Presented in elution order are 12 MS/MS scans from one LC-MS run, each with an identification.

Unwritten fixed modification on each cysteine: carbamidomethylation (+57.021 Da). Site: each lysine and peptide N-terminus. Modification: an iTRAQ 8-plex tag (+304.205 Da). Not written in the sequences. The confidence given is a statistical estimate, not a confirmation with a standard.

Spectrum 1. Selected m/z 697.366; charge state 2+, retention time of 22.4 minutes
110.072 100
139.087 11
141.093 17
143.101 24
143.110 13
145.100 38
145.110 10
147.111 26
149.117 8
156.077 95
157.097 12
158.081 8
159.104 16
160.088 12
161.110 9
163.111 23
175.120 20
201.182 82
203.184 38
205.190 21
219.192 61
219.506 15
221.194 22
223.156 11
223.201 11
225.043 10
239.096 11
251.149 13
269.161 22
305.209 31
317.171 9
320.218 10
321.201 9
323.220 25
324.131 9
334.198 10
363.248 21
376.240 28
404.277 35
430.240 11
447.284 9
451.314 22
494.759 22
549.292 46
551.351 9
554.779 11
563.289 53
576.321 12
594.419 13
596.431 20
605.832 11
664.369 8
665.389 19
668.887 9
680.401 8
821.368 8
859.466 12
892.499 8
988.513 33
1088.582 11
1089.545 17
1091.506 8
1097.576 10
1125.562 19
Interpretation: VFNHGEHIH
Chance of being right: 99%
Molecular formula: C56[13C]7H92N19[15N]O16
Residues the ladder does not order: H4-G5
Annotation: imm(H) 110.072; y1 156.077; y2-H2O 251.149; y2 269.161; internal HGE 324.131; b1 404.277; b5 2+ 430.240; b6 2+ 494.759; b2 551.351; b7-NH3 2+ 554.779; b7 2+ 563.289; b3 665.389; b5 859.466; b6 988.513; a7 1097.576; b7 1125.562

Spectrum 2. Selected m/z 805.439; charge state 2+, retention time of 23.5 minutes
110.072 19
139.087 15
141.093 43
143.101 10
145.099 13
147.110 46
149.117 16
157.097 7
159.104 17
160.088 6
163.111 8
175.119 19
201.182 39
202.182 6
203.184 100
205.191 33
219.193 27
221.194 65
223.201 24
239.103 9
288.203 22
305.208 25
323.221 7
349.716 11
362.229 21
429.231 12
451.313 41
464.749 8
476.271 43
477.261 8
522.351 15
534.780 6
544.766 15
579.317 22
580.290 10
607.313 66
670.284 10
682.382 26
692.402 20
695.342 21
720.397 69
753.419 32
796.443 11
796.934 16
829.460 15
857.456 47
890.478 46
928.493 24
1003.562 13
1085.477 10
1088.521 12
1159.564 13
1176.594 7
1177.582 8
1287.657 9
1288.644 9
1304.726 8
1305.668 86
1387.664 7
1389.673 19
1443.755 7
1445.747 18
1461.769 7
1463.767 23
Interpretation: GNMIHACAK
Chance of being right: 99%
Molecular formula: C54[13C]14H116N20[15N]2O18S2
Residues the ladder does not order: none
Annotation: imm(H) 110.072; intact tag 305.208; b1 362.229; b5 2+ 429.231; y1 451.313; b6 2+ 464.749; b2 476.271; y2 522.351; b7 2+ 544.766; a3 579.317; b3 607.313; y3 682.382; a4 692.402; b4 720.397; y4 753.419; a5 829.460; b5 857.456; y5 890.478; b6 928.493; y6 1003.562; b7 1088.521; b8 1159.564

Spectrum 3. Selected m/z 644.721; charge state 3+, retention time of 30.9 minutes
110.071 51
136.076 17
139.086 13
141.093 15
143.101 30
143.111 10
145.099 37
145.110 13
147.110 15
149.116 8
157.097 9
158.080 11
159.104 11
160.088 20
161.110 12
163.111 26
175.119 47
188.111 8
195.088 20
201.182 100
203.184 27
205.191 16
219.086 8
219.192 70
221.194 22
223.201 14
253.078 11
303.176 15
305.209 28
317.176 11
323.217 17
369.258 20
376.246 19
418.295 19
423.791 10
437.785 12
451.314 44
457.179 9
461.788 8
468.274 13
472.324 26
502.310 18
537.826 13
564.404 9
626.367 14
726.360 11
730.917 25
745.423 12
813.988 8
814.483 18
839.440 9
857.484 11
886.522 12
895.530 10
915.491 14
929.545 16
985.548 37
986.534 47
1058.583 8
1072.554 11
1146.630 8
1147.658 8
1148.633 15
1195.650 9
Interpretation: KHEAISADILAR
Chance of being right: 99%
Molecular formula: C71[13C]14H146N24[15N]2O24
Residues the ladder does not order: S6-D8, I9-A11
Annotation: imm(H) 110.071; y1 175.119; b1 2+ 369.258; b2 2+ 437.785; y4 472.324; b3 2+ 502.310; b4 2+ 537.826; b8 2+ 730.917; y7 745.423; y9 929.545; y10 1058.583; y11 1195.650

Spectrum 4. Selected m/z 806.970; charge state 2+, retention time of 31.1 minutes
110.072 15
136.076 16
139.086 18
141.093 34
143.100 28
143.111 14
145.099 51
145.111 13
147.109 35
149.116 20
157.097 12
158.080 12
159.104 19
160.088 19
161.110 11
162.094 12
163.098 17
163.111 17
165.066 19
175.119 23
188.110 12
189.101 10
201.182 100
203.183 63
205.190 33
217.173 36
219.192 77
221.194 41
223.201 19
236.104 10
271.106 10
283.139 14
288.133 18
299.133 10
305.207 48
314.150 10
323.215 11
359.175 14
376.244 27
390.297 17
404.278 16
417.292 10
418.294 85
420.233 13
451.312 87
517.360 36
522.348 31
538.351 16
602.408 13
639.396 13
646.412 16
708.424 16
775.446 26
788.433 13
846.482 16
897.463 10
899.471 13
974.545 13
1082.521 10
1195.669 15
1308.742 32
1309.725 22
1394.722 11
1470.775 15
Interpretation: LVEEAQTSK
Chance of being right: 99%
Molecular formula: C56[13C]14H121N17[15N]2O23
Residues the ladder does not order: none
Annotation: a1 390.297; b1 418.294; y1 451.312; b2 517.360; y2 538.351; y3 639.396; b3 646.412; b4 775.446; b5 846.482; b6 974.545; y8 1195.669

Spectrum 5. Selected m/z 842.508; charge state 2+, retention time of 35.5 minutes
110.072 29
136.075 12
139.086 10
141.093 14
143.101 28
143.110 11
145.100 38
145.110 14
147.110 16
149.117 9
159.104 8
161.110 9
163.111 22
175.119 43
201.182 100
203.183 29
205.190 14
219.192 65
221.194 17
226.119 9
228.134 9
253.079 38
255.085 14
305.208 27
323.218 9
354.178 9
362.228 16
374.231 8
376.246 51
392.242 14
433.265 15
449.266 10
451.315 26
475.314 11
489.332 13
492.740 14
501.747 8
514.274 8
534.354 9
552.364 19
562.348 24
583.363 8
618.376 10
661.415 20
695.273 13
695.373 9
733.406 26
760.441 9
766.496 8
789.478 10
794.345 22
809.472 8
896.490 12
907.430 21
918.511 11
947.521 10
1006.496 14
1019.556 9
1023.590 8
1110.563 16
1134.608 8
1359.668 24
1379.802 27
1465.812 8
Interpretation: SGLVQETITK
Chance of being right: 99%
Molecular formula: C60[13C]14H130N18[15N]2O23
From protein: Uncharacterized protein (C7M84_016195, A0A423SNP5)
Organism: Penaeus vannamei
Residues the ladder does not order: none
Annotation: intact tag 305.208; b1 392.242; b2 449.266; y1 451.315; a3 534.354; y2 552.364; b3 562.348; y8 2+ 618.376; b4 661.415; y4 766.496; b5 789.478; b6 918.511; b7 1019.556; y6 1023.590
Probably mixed in: ALEDKPQQVIVACSSDR, charge 3, m/z 842.13; its peaks: y1 175.119; b2 489.332; y6 695.273; y7 794.345; y8 907.430; y9 1006.496; y12 1359.668

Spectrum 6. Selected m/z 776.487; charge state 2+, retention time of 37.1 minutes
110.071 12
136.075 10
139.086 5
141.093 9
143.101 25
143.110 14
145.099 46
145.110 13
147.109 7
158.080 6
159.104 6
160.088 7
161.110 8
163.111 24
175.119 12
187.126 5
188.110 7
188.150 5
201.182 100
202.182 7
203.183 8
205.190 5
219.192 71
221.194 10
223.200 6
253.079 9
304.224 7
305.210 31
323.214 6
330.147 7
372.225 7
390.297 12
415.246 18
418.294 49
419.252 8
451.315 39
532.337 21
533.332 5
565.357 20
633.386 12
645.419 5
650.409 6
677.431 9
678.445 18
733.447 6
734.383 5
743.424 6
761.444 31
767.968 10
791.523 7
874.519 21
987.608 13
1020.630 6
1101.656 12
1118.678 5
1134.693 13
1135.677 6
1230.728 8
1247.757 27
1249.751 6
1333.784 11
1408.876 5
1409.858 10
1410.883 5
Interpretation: LNTQILNK
Chance of being right: 99%
Molecular formula: C55[13C]14H122N18[15N]2O19
From protein: DNA topoisomerase I (C7M84_013307, A0A3R7LZ58)
Organism: Penaeus vannamei
Residues the ladder does not order: none
Annotation: intact tag 305.210; a1 390.297; b1 418.294; y1 451.315; b2 532.337; y2 565.357; b3 633.386; y3 678.445; a4 733.447; b4-H2O 743.424; b4 761.444; precursor-NH3 2+ 767.968; y4 791.523; b5 874.519; b6 987.608; y6 1020.630; b7 1101.656

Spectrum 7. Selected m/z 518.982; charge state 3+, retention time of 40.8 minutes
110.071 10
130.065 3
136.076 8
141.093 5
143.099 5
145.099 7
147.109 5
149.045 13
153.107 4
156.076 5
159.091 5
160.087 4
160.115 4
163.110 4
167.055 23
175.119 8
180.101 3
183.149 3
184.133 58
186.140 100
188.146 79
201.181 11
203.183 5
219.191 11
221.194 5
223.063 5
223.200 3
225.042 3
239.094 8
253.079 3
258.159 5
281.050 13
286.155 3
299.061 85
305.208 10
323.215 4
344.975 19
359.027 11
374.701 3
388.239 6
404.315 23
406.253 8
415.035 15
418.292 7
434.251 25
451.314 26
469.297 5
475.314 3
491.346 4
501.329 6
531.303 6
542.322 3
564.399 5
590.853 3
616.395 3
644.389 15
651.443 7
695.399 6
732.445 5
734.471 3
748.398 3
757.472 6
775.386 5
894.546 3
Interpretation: EPILM[Oxidation]SLK
Chance of being right: 90%
Molecular formula: C56[13C]14H123N15[15N]2O19S
From protein: Coronin (C7M84_011876, A0A423T0V7)
Organism: Penaeus vannamei
Residues the ladder does not order: M5-S6
Annotation: a1 406.253; b1 434.251; y1 451.314; b2 531.303; y2 564.399; a3 616.395; b3 644.389; y4-CH4SO 734.471; b4 757.472

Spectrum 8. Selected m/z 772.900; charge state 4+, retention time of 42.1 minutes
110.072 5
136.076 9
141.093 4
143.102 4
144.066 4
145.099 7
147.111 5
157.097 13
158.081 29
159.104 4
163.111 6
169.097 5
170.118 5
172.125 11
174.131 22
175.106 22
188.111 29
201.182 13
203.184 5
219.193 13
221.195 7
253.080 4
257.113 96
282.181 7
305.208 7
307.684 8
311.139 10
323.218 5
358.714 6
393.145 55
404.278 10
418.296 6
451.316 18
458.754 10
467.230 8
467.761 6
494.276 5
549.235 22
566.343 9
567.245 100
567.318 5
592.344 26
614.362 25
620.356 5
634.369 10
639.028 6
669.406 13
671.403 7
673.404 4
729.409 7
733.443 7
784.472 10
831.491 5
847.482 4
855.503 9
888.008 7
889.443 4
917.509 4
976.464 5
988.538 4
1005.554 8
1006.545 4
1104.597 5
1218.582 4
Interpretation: VTEVNSAVEDQPALINQSCYDK
Chance of being right: 90%
Molecular formula: C118[13C]14H214N34[15N]2O46S
From protein: Glycine cleavage system H protein, mitochondrial (C7M84_010387, A0A423T425)
Organism: Penaeus vannamei
Residues the ladder does not order: T2-E3, S6-A7, V8-I15, N16-Q17
Annotation: imm(Y) 136.076; b1 404.278; y1 451.316; y2 566.343; b3 634.369; y3 729.409; b4 733.443; b5 847.482; y4 889.443; y5 976.464; b7-NH3 988.538; b7 1005.554; y7 1218.582

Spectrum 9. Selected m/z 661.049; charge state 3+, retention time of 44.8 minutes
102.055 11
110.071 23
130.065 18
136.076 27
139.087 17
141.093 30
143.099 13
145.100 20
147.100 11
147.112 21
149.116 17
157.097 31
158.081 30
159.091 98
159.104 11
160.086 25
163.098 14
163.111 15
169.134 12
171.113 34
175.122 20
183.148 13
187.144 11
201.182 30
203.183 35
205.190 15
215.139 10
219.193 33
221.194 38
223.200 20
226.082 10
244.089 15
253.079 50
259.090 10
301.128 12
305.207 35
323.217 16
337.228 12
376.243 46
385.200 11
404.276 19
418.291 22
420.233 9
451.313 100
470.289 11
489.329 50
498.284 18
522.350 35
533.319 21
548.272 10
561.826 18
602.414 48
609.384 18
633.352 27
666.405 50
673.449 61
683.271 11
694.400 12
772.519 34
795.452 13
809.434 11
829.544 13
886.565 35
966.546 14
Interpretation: AILAVGGWNEGSAK
Chance of being right: 99%
Molecular formula: C75[13C]14H145N23[15N]2O25
Residues the ladder does not order: W8-N9
Annotation: imm(E) 102.055; imm(W) 159.091; internal GGW 301.128; b1 376.243; y1 451.313; b2 489.329; y2 522.350; b3 602.414; y3 609.384; y4 666.405; b4 673.449; b5 772.519; y5 795.452; b6 829.544; b7 886.565

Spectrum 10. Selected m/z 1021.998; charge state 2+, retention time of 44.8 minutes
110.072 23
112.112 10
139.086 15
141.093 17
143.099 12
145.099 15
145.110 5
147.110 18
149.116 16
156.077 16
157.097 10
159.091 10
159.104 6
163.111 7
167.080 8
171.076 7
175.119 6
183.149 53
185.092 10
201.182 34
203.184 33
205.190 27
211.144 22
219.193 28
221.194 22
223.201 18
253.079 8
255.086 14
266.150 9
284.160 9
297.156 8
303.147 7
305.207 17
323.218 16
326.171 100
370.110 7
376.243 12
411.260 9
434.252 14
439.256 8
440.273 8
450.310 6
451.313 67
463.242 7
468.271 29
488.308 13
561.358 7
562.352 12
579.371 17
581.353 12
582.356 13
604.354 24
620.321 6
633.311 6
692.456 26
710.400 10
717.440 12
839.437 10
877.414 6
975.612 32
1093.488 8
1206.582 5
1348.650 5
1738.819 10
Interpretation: YLEEGEECFMK
Chance of being right: 90%
Molecular formula: C76[13C]14H139N19[15N]2O28S2
From protein: Uncharacterized protein (C7M84_009190, A0A423T7K2)
Organism: Penaeus vannamei
Residues the ladder does not order: G5-F9
Annotation: intact tag 305.207; a1 440.273; y1 451.313; b1 468.271; b2 581.353; y2 582.356; b3 710.400; b4 839.437

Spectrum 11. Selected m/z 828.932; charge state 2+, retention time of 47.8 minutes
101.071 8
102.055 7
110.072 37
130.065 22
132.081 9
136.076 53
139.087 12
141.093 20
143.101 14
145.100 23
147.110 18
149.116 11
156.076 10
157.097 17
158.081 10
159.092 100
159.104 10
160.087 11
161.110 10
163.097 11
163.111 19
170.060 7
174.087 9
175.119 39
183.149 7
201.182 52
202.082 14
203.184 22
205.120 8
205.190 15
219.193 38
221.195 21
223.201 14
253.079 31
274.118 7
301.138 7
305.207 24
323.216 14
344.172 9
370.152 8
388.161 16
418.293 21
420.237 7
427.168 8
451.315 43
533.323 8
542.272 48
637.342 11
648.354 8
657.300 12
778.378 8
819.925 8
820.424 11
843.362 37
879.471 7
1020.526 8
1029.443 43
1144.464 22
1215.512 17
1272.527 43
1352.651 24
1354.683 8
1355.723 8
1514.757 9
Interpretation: TNEEIEYLWR
Chance of being right: 90%
Molecular formula: C68[13C]7H113N18[15N]O23
From protein: Methionyl-tRNA synthetase, mitochondrial (C7M84_018644, A0A423U980)
Organism: Penaeus vannamei
Residues the ladder does not order: T1-E4, I5-E6, Y7-W9
Annotation: imm(E) 102.055; imm(Y) 136.076; imm(W) 159.092; y1 175.119; y2-NH3 344.172; y4 637.342; b4 778.378; precursor-H2O 2+ 819.925; precursor-NH3 2+ 820.424; y6 879.471; b6 1020.526

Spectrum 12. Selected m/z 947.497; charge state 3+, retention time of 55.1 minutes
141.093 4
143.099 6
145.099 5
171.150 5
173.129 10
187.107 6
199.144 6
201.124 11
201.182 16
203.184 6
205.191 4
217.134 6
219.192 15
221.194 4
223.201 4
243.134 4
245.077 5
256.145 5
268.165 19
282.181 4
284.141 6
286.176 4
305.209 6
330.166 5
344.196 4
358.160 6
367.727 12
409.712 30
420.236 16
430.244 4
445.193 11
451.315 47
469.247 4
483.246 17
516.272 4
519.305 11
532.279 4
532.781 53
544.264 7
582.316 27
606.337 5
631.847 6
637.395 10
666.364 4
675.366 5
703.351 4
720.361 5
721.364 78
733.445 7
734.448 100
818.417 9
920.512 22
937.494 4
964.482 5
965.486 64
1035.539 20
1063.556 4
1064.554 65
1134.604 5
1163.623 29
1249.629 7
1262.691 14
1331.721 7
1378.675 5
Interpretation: DVSDPFVVVSLEDVDGEPWK
Chance of being right: 99%
Molecular formula: C115[13C]14H198N28[15N]2O41
From protein: phospholipase D (C7M84_008512, A0A3R7PIK3)
Organism: Penaeus vannamei
Residues the ladder does not order: S10-L11, G16-E17
Annotation: internal VV-CO 171.150; internal SL-CO 173.129; internal VS 187.107; internal VV 199.144; internal SL 201.124; internal LE 243.134; internal ED 245.077; internal VVS-H2O 268.165; internal VVS 286.176; internal SLE 330.166; internal PFV 344.196; internal LED 358.160; y3 2+ 367.727; b1 420.236; internal SLED 445.193; y1 451.315; b2 519.305; b3 606.337; y2 637.395; b4-H2O 703.351; b4 721.364; y3 734.448; b5 818.417; y5 920.512; a6 937.494; b6 965.486; y6 1035.539; b7 1064.554; y7 1134.604; b8 1163.623; y8 1249.629; b9 1262.691; b10-H2O 1331.721; y9 1378.675

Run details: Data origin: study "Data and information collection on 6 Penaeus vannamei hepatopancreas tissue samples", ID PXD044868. The biological material was derived from Penaeus vannamei. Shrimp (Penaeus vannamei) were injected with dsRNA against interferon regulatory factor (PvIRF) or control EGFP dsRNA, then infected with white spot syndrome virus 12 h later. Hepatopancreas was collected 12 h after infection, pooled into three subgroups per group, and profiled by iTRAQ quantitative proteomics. Hepatopancreas protein extraction, iTRAQ labelling of pooled subgroups (3 per group), LC-MS/MS on a Q Exactive HF. Sample details: material: hepatopancreas; treatment: white spot syndrome virus infection; time: 12 h post infection. Protease for the digest: trypsin. Instrument | Q Exactive HF.